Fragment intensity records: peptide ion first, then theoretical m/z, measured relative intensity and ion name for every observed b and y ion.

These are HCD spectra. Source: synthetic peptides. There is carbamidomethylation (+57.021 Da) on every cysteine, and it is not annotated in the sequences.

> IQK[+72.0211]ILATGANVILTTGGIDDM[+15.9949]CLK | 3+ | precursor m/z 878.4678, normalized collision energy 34
1181.6888 29.7 b11; 1082.6205 30.5 b10; 1024.4438 31.9 y9; 968.5775 16.4 b9; 967.4223 13.9 y8
897.5404 12.7 b8; 840.5189 17.4 b7; 739.4713 23.7 b6; 668.4341 20.1 b5; 647.8901 6.8 b12++
591.3481 39.5 b11++; 555.3501 44.9 b4; 541.8138 10.9 b10++; 484.7924 13.8 b9++; 449.2738 8.9 b8++
442.2660 100.0 b3; 260.1969 15.3 y2; 242.1499 38.1 b2; 147.1128 28.7 y1

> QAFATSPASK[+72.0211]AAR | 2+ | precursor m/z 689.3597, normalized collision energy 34
1178.6165 61.1 y11; 1031.5480 57.3 y10; 960.5109 61.7 y9; 859.4632 74.4 y8; 772.4312 100.0 y7
675.3784 40.0 y6; 430.2352 18.1 y8++; 347.1714 20.4 b3; 200.1030 24.8 b2; 175.1190 70.5 y1

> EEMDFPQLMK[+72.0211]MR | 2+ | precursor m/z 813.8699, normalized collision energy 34
1368.6472 6.7 y10; 1237.6068 13.4 y9; 1122.5798 17.4 y8; 975.5114 100.0 y7; 878.4587 10.4 y6
750.4001 13.0 y5; 749.3486 0.5 y11++; 652.2283 0.7 b5; 637.3160 12.0 y4; 619.3070 0.6 y9++
561.7936 1.0 y8++; 506.2755 7.3 y3; 505.1599 2.9 b4; 488.2593 10.2 y7++; 390.1329 0.8 b3
306.1594 4.3 y2; 259.0925 15.2 b2; 175.1190 13.0 y1

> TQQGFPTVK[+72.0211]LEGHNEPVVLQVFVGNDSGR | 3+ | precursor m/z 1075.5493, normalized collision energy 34
1923.9672 18.5 y18; 1729.8867 19.5 y16; 1615.8439 29.5 y15; 1486.8013 89.8 y14; 1405.7272 14.9 y25++
1332.1930 70.4 y24++; 1290.6801 46.9 y12; 1233.1428 18.5 y22++; 1191.6117 94.3 y11; 1183.6086 14.4 y21++
1078.5276 63.8 y10; 950.4690 55.1 y9; 851.4006 100.0 y8; 704.3322 24.1 y7; 605.2638 50.1 y6
562.2620 14.2 b5; 434.1994 18.5 y4; 415.1936 28.3 b4; 358.1721 15.0 b3; 319.1725 61.4 y3
303.1355 13.6 y6++; 230.1135 96.5 b2; 175.1190 44.9 y1

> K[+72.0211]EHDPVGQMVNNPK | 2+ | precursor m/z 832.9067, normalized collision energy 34
1421.6478 15.8 b12; 1335.6473 6.8 y12; 1307.6049 10.0 b11; 1198.5885 19.6 y11; 1193.5619 12.2 b10
1094.4935 15.7 b9; 1083.5615 100.0 y10; 963.4531 19.2 b8; 887.4404 24.5 y8; 835.3945 4.0 b7
778.3730 16.4 b6; 702.3604 9.5 y6; 668.3273 14.8 y12++; 597.2846 4.2 b10++; 582.2518 73.7 b4
547.7504 4.2 b9++; 542.2844 4.6 y10++; 482.2302 11.3 b8++; 472.2514 16.8 y4; 467.2249 32.3 b3
358.2085 12.0 y3; 330.1660 8.0 b2; 244.1656 54.7 y2; 147.1128 11.0 y1